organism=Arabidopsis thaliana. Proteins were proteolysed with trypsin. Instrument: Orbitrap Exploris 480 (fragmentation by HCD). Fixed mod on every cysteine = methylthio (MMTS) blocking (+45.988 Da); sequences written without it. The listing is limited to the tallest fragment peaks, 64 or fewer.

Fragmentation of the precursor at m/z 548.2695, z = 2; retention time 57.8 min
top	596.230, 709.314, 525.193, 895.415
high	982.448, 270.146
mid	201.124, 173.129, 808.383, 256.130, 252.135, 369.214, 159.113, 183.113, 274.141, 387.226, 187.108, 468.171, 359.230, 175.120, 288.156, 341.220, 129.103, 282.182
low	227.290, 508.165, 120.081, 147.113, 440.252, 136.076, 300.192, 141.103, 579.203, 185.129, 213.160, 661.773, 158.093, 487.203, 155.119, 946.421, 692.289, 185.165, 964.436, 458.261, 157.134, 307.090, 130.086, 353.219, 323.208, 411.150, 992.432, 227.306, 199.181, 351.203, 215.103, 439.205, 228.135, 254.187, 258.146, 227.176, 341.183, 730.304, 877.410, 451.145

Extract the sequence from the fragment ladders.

Precursor m/z = 548.2695, charge = 2+, neutral mass = 1094.524 Da.

In the y series, reading runs from the C-terminus and begins at water plus a proton (19.018):
y1 175.120: +156.102 = R
y3 411.150: +236.030 = a mass that would fit C(+45.99) + S
y4 468.171: +57.021 = G
y5 525.193: +57.022 = G
y6 596.230: +71.037 = A
y7 709.314: +113.084 = L/I
y8 808.383: +99.069 = V
y9 895.415: +87.032 = S
y10 982.448: +87.033 = S
Gap between the last y ion and the whole peptide (MH+): 113.08 = L/I

b ions read from the N-terminal end; the starting point is a proton (1.007):
b2 201.124: +200.117 = a mass that would fit L/I + S, or T + V
b3 288.156: +87.032 = S
b4 387.226: +99.070 = V

These singly charged ions give only part of the sequence: LSSVLAGG{236.030}R. L = Leu or Ile.

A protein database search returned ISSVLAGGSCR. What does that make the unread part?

- SC[+45.9877]: calculated 236.029, observed 236.030
The whole peptide comes to 1094.521 Da, against 1094.524 measured.

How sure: very high, 99%
Marked peaks:
| m/z | ion |
|---|---|
| 157.134 | internal LA-CO |
| 158.093 | y1-NH3 |
| 159.113 | internal SV-CO |
| 173.129 | a2 |
| 175.120 | y1 |
| 183.113 | b2-H2O |
| 185.129 | internal LA |
| 185.165 | internal VL-CO |
| 187.108 | internal SV |
| 201.124 | b2 |
| 213.160 | internal VL |
| 256.130 | internal SSV-H2O |
| 270.146 | b3-H2O |
| 274.141 | internal SSV |
| 282.182 | internal SVL-H2O |
| 288.156 | b3 |
| 300.192 | internal SVL |
| 307.090 | y2-NH3 |
| 341.220 | internal VLAG |
| 359.230 | a4 |
| 369.214 | b4-H2O |
| 387.226 | b4 |
| 411.150 | y3 |
| 439.205 | y9-H2O(2+) |
| 451.145 | y4-NH3 |
| 468.171 | y4 |
| 508.165 | y5-NH3 |
| 525.193 | y5 |
| 579.203 | y6-NH3 |
| 596.230 | y6 |
| 692.289 | y7-NH3 |
| 709.314 | y7 |
| 808.383 | y8 |
| 877.410 | y9-H2O |
| 895.415 | y9 |
| 964.436 | y10-H2O |
| 982.448 | y10 |